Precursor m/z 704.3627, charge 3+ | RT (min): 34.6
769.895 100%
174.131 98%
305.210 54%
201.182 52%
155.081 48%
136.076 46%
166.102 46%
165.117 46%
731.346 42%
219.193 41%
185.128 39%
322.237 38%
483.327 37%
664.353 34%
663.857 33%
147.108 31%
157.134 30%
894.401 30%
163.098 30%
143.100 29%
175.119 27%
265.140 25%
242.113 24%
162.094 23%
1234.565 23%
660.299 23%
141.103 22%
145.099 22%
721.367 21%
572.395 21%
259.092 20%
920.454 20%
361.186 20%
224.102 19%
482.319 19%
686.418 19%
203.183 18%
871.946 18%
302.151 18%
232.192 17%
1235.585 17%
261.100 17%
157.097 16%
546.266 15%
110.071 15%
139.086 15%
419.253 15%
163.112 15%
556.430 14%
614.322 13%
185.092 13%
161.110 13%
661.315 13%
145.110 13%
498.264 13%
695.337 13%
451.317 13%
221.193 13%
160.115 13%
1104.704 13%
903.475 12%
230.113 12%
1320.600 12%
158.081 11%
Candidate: LASPGFPDK(itraq8)YANNQER
Confidence: secure, 99%
Close rivals: none found
Elemental formula: C86[13C]7H143N26[15N]O29
Calculated monoisotopic mass: 2110.0750 Da
Explained intensity: 36%
Cleavages seen: 11 of 15
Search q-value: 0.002
From protein: Complement C1s subcomponent (MASP2, E1BJ49)
Neutral mass: 2110.066 Da
Order taken from the database: L1-A2, G5-F6, N13-E15
Ions assigned: [(136.076, "immonium Y"), (157.134, "a2"), (175.119, "y1"), (185.128, "b2"), (224.102, "int(SPG-H2O)"), (242.113, "int(SPG)"), (302.151, "int(PGF)"), (305.210, "tag ion"), (546.266, "y4"), (660.299, "y5"), (663.857, "y8^2+"), (664.353, "y8^2+ 13C"), (721.367, "y9^2+"), (731.346, "y6"), (769.895, "y10^2+"), (871.946, "y12^2+"), (894.401, "y7"), (920.454, "y13^2+")]

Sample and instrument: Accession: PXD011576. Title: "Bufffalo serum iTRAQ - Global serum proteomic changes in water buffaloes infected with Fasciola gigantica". The sample was prepared from Bos taurus. Serum depleted of abundant proteins (ProteoMiner), trypsin digested, iTRAQ 8-plex labelled, pooled, high-pH reversed-phase fractionated; nanoLC C18 on Orbitrap Fusion Lumos, positive DDA. Sample details: material: serum; extract: abundant protein depletion (ProteoMiner), tryptic peptides. Cleaved with trypsin. Dissociation method: HCD.